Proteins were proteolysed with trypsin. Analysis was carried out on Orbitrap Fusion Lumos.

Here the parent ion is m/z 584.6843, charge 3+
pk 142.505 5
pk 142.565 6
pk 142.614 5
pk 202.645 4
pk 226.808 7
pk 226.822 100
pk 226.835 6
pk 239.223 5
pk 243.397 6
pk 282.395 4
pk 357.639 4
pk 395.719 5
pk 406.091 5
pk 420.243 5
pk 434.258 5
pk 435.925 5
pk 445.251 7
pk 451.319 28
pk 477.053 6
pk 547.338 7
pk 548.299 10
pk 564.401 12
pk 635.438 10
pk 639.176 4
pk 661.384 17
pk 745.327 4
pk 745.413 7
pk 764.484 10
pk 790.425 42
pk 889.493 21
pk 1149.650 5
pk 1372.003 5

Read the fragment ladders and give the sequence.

The precursor at m/z 584.6843, charge 3+, has a neutral mass of 1751.031 Da.

y series, read from the C-terminus, beginning at water plus a proton (19.018):
y1 451.319: +432.301 = K(+304.21)
y2 564.401: +113.082 = L/I
y3 635.438: +71.037 = A
y4 764.484: +129.046 = E
MH+ minus the last y ion: 987.55 = an unread stretch

Here is the b series, read from the N-terminus and starting from a proton (1.007):
b1 420.243: +419.236 = perhaps D, after taking off the terminal +304.21
b? 548.299: +128.056 = a gap (could be Q, or A + G, in either order)
b? 661.384: +113.085 = L/I
b? 790.425: +129.041 = E
b? 889.493: +99.068 = V

Across the two ladders, b 889.493 to the complement of y 764.484: 99.07 = V

Sequence with mass gaps: [419.236 Da][128.056 Da]LEVVEALK(tmtpro). Leu and Ile weigh the same, so both are written L.

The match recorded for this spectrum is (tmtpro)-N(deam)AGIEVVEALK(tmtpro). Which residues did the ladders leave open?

(tmtpro)-N(deam) weighs 419.234, for the gap of 419.236.
AG weighs 128.059, for the gap of 128.056.
Peptide mass: 1751.033 Da (calculated).

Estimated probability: 99%
Matched peaks: b5 at 790.425 | y1 at 451.319 | b6 at 889.493 | b4 at 661.384 | y2 at 564.401 | y3 at 635.438 | b3 at 548.299 | y4 at 764.484 | b1 at 420.243